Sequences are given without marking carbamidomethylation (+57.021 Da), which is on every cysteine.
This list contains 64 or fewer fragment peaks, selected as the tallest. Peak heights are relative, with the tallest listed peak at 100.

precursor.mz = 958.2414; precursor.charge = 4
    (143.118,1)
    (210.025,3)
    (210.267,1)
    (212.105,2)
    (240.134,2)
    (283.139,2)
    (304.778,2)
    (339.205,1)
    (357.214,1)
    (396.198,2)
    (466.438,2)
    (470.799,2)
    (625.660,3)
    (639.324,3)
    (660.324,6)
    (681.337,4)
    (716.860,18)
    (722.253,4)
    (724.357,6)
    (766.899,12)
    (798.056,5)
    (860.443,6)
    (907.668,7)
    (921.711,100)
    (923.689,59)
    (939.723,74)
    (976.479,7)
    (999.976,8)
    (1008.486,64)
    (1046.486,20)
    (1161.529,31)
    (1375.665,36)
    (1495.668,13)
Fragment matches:
660.32  y5
860.44  y7 +TV
1046.49  y9 +AD
1161.53  y10 +D
1375.67  y12 +TL
1008.49  y19++
999.98  y19-NH3++
143.12  a2
240.13  internal-PAA
283.14  internal-PNA
339.21  internal-PAAV
Shortlist:
1. AVPNATATTISHAQPAAVLPTGTGNITLDADTVGHYQR - 60%

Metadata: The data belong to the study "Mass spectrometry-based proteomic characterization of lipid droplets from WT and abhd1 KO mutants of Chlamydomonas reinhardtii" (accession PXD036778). Species: Chlamydomonas reinhardtii. Recorded for this sample: material: isolated lipid droplets; treatment: nitrogen starvation; genotype: abhd1-1 knockout. The digest was prepared with trypsin. Spectra from Q Exactive HF.